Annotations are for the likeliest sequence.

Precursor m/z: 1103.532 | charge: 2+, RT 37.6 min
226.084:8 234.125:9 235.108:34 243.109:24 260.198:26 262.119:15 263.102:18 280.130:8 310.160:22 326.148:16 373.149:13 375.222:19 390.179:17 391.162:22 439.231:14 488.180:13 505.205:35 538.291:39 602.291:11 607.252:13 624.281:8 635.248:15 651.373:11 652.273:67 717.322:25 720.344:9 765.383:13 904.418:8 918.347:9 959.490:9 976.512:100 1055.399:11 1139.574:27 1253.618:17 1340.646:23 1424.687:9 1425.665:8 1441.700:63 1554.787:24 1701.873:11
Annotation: y2 (260.20); y3 (375.22); y4 (538.29); y5 (651.37); y8 (976.51); y9 (1139.57); y10 (1253.62); y11 (1340.65); y12 (1441.70); y13 (1554.79); b2 (263.10); b3 (391.16); b4 (505.21); b5 (652.27); y8-NH3 (959.49); y12-NH3 (1424.69); b3-H2O (373.15); b4-NH3 (488.18); b5-NH3 (635.25); a2 (235.11); a5 (624.28); internal NF-CO (234.13); internal QN (243.11); internal NF (262.12); internal PNN (326.15); internal FQN (390.18); internal PNNI (439.23); internal PNNIY (602.29); internal PNNIYD (717.32)
First choice: DFQNFITSNYPNNIYDLK
Certainty: confident
Also possible: n/a
Modified residues: none
Elemental formula: C101H144N24O32
Intensity explained: 86%
Bond coverage: 13 of 17
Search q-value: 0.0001

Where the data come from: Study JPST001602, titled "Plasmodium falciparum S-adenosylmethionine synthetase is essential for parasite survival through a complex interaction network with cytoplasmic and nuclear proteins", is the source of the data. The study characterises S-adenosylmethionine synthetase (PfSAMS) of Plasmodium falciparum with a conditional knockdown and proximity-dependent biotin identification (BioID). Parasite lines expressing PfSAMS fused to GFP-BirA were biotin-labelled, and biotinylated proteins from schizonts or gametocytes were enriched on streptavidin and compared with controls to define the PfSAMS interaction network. Cleavage enzyme: trypsin. Peptides were fragmented with HCD.